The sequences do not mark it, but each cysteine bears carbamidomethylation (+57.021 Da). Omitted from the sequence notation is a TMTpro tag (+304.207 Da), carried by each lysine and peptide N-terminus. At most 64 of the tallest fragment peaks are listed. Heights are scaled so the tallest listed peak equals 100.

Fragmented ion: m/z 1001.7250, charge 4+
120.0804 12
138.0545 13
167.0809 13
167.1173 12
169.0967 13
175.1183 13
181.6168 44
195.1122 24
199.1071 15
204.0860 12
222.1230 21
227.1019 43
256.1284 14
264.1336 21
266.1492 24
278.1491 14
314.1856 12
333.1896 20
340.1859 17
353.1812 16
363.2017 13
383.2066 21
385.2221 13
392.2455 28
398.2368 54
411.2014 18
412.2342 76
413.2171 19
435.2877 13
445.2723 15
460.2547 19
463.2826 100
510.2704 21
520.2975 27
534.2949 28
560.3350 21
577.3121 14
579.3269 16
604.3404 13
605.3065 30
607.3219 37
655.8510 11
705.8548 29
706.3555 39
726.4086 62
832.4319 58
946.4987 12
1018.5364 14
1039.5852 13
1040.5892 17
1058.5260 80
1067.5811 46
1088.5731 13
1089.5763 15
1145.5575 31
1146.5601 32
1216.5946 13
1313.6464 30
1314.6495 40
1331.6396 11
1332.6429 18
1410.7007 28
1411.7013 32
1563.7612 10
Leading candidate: SAPPS[Phospho]PPFPPPPAFPELAACT[Phospho]PPASPEPMSALASR (prob. 90%)
Precursor mass error: +1.1 ppm | Intensity explained: 58% | Bond coverage: 12 of 34 | From protein: Palladin (PALLD, Q8WX93) | Position in protein: 684-718 | Taxon: Homo sapiens | Measured neutral mass: 4002.871 Da
Fragment annotation: imm. F = 120.0804, y1 = 175.1183, int(PAS) = 256.1284, int(APP) = 266.1492, y3 = 333.1896, int(PEL) = 340.1859, int(PPAS) = 353.1812, int(PPPA) = 363.2017, b1 = 392.2455, int(PPAF) = 413.2171, a2 = 435.2877, b2-H2O = 445.2723, int(PPPPA) = 460.2547, b2 = 463.2826, int(PPPAF) = 510.2704, b3 = 560.3350, y6 = 604.3404, int(PPPPAF) = 607.3219, y14²⁺ = 705.8548, y14²⁺ 13C = 706.3555, b5-H3PO4 = 726.4086, y8 = 832.4319, y10 = 1058.5260, b8-H3PO4 = 1067.5811, y11 = 1145.5575, y11 13C = 1146.5601, y12 = 1216.5946, y13 = 1313.6464, y13 13C = 1314.6495, y14 = 1410.7007, y14 13C = 1411.7013

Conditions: Organism: Homo sapiens. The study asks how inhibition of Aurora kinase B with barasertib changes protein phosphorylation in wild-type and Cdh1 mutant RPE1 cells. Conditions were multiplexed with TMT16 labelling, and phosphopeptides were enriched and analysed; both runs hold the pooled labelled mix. Urea lysis, reduction/alkylation, LysC/trypsin digestion, TMT16 labelling, pooling, Fe-NTA phosphopeptide enrichment, StageTip desalting; hrMS2 on Orbitrap Eclipse (flow-through fractionated by basic reverse phase for RTS-SPS-MS3). Experimental condition: strain: RPE1; material: cells; tmt mix: wild type and Cdh1 mutant, barasertib and untreated. Proteins were subjected to digestion with trypsin. Instrument = Orbitrap Eclipse; fragmentation = HCD.